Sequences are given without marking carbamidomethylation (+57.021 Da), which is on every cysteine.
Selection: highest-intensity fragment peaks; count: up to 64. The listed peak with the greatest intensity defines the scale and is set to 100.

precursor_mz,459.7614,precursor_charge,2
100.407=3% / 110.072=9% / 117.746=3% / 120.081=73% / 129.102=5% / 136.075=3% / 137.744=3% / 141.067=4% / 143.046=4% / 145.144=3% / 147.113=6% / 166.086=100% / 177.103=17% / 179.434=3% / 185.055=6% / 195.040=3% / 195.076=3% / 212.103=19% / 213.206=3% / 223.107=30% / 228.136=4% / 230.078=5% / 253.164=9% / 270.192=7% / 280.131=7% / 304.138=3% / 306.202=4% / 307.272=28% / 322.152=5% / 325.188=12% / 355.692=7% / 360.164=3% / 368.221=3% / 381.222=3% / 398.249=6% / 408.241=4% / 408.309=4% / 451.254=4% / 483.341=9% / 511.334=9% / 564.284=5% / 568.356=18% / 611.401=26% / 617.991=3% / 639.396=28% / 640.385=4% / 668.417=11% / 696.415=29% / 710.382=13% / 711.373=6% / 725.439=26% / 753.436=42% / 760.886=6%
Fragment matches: y1 +F 166.086 | y2 +G 223.107 | y3 +G 280.131 | b2 +LR 270.192 | b3 +Q 398.249 | b4 +L 511.334 | b5 +G 568.356 | b6 +A 639.396 | b7 +G 696.415 | b8 +G 753.436 | b2-17 253.164 | b3-17 381.222 | a4 483.341 | a6 611.401 | a7 668.417 | a8 725.439 | imm F 120.081
Best candidate: LRQLGAGGF
Reliability: almost certain
Molecular formula: C41H67N13O11 | Monoisotopic mass: 917.5083 Da | Precursor error: -0.1 ppm | Intensity explained: 66% | Bond coverage: 7 of 8 | Organism: Ixodes ricinus | Neutral mass: 917.508 Da | Cleavage: one end was not made by the enzyme | Residues the ladder does not order: L1-R2

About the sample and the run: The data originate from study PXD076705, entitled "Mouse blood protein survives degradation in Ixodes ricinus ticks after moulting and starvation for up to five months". The biological material was derived from Ixodes ricinus. The protein sample was treated with trypsin for digestion. Which instrument and fragmentation? Q Exactive HF and HCD.